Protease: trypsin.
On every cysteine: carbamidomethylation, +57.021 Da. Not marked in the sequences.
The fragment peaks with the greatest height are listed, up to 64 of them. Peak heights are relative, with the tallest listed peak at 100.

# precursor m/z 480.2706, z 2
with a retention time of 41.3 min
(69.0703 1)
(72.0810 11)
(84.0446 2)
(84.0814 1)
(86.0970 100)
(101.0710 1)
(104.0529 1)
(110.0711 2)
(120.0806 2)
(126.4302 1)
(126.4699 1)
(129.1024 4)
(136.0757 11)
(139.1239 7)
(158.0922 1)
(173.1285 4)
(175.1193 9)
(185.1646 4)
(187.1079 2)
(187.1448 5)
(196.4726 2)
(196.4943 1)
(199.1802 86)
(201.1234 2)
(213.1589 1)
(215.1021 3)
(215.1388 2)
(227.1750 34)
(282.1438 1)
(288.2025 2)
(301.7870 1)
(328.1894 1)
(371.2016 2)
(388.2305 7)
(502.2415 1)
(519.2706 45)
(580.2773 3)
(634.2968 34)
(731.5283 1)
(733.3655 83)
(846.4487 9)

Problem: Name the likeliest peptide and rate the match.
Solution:
1) IIVDMGGVR [0.99]

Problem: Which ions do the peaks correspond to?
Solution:
y1	175.1193
y4	388.2305
y5	519.2706
y6	634.2968
y7	733.3655
y8	846.4487
b2	227.1750
y1-NH3	158.0922
y4-NH3	371.2016
y5-NH3	502.2415
a2	199.1802
int(IV-CO)	185.1646
int(VD-CO)	187.1079
int(IV)	213.1589
int(VD)	215.1021
int(IVD)	328.1894
immonium V	72.0810
immonium L/I	86.0970
immonium M	104.0529

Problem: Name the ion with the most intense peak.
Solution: Ion: immonium L/I. m/z: 86.0970. Corresponds to the immonium ion of leucine or isoleucine.

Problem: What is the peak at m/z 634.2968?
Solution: The annotation at m/z 634.2968 is y6, which stands for the last 6 residues (DMGGVR), charge 1+.